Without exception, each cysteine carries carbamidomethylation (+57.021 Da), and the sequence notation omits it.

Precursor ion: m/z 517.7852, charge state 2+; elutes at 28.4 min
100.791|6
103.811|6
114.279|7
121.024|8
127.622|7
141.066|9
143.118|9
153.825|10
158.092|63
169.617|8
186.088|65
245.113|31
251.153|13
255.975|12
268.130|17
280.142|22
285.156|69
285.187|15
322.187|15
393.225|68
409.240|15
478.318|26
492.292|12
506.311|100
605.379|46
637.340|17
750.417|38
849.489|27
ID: NAVLAAHLPE, 0.85
Explained intensity: 60%
Cleavages seen: 4 of 9
Protein match: Beta-ketoadipyl-CoA thiolase (pcaF1, A0A0D8FWB8)
Protein positions: 69-78
Protein's organism: Ferrimicrobium acidiphilum
Observed mass: 1033.556 Da
Specificity: one end was not made by the enzyme
Order not fixed by the main ion series: N1-A2, A5-L8, P9-E10
Matched peaks:
a2: 158.09
b2: 186.09
y2: 245.11
int HL: 251.15
b3-NH3: 268.13
int AAH: 280.14
b3: 285.16
int AHL: 322.19
int LAAH: 393.23
y6: 637.34
y7: 750.42
y8: 849.49

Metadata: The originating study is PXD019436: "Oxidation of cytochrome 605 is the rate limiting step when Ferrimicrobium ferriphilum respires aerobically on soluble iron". The sample material stems from Ferrimicrobium acidiphilum DSM 19497. Experimental condition: strain: DSM 19497; material: cells. The digest was prepared with trypsin. MS/MS on Orbitrap Fusion, fragmentation by HCD.